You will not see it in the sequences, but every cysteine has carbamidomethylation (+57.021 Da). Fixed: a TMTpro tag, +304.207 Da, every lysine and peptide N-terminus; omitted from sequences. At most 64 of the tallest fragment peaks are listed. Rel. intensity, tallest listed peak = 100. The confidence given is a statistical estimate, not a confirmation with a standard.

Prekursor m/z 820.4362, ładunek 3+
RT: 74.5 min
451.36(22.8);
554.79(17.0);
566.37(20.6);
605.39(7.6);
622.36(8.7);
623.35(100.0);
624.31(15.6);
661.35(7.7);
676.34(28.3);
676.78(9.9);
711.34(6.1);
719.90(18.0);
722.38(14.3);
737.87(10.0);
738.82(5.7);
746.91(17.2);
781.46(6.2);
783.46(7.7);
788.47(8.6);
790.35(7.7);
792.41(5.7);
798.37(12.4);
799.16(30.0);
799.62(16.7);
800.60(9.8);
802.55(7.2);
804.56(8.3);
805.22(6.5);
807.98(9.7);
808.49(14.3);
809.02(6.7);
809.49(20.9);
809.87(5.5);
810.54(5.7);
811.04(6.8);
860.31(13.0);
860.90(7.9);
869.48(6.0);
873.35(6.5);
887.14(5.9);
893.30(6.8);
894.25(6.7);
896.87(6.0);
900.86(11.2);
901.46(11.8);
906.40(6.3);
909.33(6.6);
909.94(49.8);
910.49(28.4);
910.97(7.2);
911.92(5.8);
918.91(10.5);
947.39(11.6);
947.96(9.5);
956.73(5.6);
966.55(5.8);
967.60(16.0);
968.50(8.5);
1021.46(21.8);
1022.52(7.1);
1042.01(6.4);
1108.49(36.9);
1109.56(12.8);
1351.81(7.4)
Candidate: DIQMTQSPSSLSASVGDK
Reliability: 99%
Mods: only the fixed ones
Formula: C91[13C]14H177N23[15N]4O37S
Share of listed intensity explained: 59%
Order not fixed by the main ion series: D1-Q3, M4-Q6, P8-L11
Peak labels: y3 = 623.35, b15-H2O^2 = 909.94, b7 = 1108.49, y11^2 = 676.34, y1 = 451.36, b6 = 1021.46, y5 = 809.49, y2 = 566.37, y12^2 = 719.90, b11^2 = 746.91, b7^2 = 554.79, y7 = 967.60, y3 iso1 = 624.31, y4 = 722.38, b7 iso1 = 1109.56, b16^2 = 947.39, b15^2 = 918.91, b11-H2O^2 = 737.87, y7 iso1 = 968.50, b3 = 661.35, b12^2 = 790.35, y3-H2O = 605.39, y11 = 1351.81, b6 iso1 = 1022.52, b12-H2O^2 = 781.46, b14^2 = 869.48

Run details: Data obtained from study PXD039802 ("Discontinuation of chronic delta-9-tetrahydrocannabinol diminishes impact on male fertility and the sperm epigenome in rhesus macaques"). Taxon: Macaca mulatta. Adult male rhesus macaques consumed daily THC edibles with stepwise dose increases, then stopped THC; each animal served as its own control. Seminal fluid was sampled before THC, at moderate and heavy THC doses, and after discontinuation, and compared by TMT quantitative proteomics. The sample: run type: fraction series; material: seminal fluid; mixed conditions: pre-THC, moderate THC, heavy THC and post-discontinuation samples plus pooled reference. Enzymatic digestion was performed using trypsin. Run on Orbitrap Fusion. Fragment masses are of low resolution, good to about 0.5 m/z.